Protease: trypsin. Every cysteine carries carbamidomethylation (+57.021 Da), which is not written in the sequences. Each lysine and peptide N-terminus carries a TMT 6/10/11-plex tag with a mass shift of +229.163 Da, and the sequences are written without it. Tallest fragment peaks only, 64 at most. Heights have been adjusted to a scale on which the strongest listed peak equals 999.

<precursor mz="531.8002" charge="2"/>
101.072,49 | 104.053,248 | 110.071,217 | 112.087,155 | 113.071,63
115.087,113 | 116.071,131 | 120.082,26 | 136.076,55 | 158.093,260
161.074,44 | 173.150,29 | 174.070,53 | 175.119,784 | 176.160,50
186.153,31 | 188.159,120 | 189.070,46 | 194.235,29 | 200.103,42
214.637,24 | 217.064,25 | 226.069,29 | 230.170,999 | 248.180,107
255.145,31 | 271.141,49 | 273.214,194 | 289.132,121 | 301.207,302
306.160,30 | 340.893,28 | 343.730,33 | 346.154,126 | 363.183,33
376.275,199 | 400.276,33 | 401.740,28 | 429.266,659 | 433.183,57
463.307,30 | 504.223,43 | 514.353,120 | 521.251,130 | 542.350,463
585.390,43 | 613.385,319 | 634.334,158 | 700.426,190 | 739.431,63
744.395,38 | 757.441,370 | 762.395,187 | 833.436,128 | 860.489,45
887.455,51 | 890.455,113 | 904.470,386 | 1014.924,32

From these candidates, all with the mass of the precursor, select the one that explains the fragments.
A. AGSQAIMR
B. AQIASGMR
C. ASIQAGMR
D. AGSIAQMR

Answer B: AQIASGMR. Number of matched b and y ions: 5 for A, 12 for B, 7 for C and 5 for D.

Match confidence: 0.99
Peak identities:
- 175.119: y1 +R
- 306.160: y2 +M
- 363.183: y3 +G
- 521.251: y5 +AS
- 634.334: y6 +I
- 762.395: y7 +Q
- 301.207: b1 +A
- 429.266: b2 +Q
- 542.350: b3 +I
- 613.385: b4 +A
- 700.426: b5 +S
- 757.441: b6 +G
- 158.093: y1-NH3
- 289.132: y2-NH3
- 346.154: y3-NH3
- 433.183: y4-NH3
- 504.223: y5-NH3
- 739.431: b6-H2O
- 273.214: a1
- 514.353: a3
- 585.390: a4
- 161.074: internal GM-CO
- 189.070: internal GM
- 101.072: imm. Q
- 104.053: imm. M
- 112.087: imm. R-NH3
- 230.170: intact tag